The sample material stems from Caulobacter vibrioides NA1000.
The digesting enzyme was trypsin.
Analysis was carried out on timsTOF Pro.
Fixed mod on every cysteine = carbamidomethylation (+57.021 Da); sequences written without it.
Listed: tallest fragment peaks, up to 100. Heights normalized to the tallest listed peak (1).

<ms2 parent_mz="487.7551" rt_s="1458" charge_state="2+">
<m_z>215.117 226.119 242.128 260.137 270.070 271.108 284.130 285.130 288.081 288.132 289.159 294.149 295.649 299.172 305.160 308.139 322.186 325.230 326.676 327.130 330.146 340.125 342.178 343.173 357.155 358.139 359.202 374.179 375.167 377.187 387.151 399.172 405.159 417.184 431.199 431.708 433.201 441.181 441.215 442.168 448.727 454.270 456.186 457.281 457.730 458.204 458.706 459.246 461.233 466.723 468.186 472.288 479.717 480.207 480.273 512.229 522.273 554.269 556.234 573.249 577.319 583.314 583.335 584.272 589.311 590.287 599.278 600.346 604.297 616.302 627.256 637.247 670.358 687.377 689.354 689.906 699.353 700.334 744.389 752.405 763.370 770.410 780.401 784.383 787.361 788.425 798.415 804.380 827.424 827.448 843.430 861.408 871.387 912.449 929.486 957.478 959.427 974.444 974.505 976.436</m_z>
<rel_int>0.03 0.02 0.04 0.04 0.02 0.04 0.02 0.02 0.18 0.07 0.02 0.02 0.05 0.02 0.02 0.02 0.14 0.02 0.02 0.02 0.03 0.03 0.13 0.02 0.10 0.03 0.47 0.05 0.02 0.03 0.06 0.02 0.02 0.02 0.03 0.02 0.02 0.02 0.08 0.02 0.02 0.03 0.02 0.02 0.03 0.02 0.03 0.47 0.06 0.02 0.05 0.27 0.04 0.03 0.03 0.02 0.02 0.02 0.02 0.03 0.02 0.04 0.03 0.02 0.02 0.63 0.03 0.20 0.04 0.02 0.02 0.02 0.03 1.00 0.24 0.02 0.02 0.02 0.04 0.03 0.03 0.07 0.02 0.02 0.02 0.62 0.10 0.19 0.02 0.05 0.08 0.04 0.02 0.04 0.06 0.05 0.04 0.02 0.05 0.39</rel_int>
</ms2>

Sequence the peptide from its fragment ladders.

Precursor at m/z 487.7551 and 2+, hence neutral mass 973.496 Da.

y ions in order from the C-terminus, measured from water plus a proton (19.018):
y 359.202: +340.184 = a gap that this step does not resolve
y 472.288: +113.086 = L/I
y 600.346: +128.058 = Q
y 687.377: +87.031 = S
y 788.425: +101.048 = T
The last y ion falls 186.08 short of MH+, which corresponds to W

b-ion series, N-terminus onward, starting at 1.007 (a proton):
b2 288.132: +287.125 = possibly M + R, or T + W
b3 375.167: +87.035 = S
b5 616.302: +241.135 = possibly L/I + Q
Last b ion to whole peptide (MH+, less water): 340.19 = a gap that this step does not resolve

Partial sequence: WTSQL<gap 340.184>. L is written for L/I.

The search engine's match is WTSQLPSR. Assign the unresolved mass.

PSR weighs 340.186, for the gap of 340.184.
Its calculated mass is 973.498 Da, and the precursor gives 973.496.

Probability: 0.99
Fragment assignments:
260.137 a2
288.132 b2
342.178 y3-NH3
357.155 b3-H2O
359.202 y3
375.167 b3
454.270 y4-H2O
472.288 y4
583.314 y5-NH3
599.278 b5-NH3
600.346 y5
616.302 b5
670.358 y6-NH3
687.377 y6
770.410 y7-H2O
788.425 y7
974.505 prec
Probable co-eluting peptide: DGDVMHFR (2+, m/z 488.72): b3 288.081, y2 322.186, b4 387.151, y3 459.246, y4 590.287, y5 689.354, y6 804.380, y7 861.408